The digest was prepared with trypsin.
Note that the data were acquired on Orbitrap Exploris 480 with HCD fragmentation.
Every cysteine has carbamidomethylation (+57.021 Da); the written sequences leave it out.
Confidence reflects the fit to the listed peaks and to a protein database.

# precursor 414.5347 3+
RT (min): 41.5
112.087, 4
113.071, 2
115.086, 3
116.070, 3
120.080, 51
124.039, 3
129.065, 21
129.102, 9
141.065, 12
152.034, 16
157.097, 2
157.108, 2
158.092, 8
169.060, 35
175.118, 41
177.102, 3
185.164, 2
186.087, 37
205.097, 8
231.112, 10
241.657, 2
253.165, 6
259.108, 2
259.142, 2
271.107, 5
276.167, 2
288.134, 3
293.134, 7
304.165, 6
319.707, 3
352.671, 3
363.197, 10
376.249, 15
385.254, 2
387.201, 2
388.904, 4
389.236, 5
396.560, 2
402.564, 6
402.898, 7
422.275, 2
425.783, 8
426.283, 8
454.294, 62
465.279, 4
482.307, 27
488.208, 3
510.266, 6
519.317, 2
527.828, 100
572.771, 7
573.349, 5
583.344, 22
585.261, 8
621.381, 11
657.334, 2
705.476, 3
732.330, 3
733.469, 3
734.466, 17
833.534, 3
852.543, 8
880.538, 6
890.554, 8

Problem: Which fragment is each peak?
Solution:
y1 +R	175.118
y2 +T	276.167
y3 +S	363.197
y4 +F	510.266
y5 +F	657.334
y9^2+	572.771
b5	585.261
b5^2+	293.134
b6 +F	732.330
y1-H2O	157.108
y1-NH3	158.092
y2-NH3	259.142
int. ERSD	488.208
Imm-R-NH3	112.087
Imm-F	120.080

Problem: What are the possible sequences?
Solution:
1. PERSDFFSTR (confidence 99%)

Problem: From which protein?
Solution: 11S globulin (HID58_036973, A0ABQ8C9A8, Brassica napus), residues 284 to 293; the same sequence is also encoded elsewhere (other genes: 4).